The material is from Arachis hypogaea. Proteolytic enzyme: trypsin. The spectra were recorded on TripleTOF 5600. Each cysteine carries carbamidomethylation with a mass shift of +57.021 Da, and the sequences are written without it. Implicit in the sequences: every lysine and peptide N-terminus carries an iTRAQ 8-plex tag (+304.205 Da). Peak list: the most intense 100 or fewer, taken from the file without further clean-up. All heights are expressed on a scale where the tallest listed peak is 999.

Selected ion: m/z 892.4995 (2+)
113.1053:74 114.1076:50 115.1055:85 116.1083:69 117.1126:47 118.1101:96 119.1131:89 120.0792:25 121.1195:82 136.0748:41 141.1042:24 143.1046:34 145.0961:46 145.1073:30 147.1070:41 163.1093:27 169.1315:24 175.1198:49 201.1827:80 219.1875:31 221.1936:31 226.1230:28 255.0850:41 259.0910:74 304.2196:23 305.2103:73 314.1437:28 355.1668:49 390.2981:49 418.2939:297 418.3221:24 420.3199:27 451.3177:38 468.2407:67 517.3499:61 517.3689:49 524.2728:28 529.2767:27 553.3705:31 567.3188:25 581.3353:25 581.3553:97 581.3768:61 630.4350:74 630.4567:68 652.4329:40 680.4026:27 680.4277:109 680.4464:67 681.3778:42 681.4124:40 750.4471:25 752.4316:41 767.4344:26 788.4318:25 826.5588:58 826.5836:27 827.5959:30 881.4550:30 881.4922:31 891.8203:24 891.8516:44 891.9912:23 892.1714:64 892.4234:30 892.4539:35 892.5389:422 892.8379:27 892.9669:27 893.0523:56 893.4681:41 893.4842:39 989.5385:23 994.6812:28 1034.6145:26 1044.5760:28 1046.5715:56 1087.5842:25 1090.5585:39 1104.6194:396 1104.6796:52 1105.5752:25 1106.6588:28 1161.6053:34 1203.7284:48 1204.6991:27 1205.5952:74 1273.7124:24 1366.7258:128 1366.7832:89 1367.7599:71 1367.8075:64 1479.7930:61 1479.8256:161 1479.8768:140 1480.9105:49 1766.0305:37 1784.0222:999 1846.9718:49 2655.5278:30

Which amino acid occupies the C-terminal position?
R = arginine.

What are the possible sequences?
LYVPQELISVYR
P(correct): 0.99
Competing matches: none in contention

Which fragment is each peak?
y1 +R 175.1198, y4 +SVY 524.2728, y6 +LI 750.4471, y9 +PQE 1104.6194, y11 +YV 1366.7258, b1 +L 418.2939, b2 +Y 581.3553, b3 +V 680.4277, y8-H2O 989.5385, y9-NH3 1087.5842, a1 390.2981, a2 553.3705, a3 652.4329, prec 1784.0222, internal-PQEL 468.2407, imm(Y) 136.0748, cleaved tag 305.2103, reporter ion 113.1053, reporter ion 114.1076, reporter ion 115.1055, reporter ion 116.1083, reporter ion 117.1126, reporter ion 118.1101, reporter ion 119.1131, reporter ion 121.1195

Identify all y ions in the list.
y1, y4, y6, y9 and y11.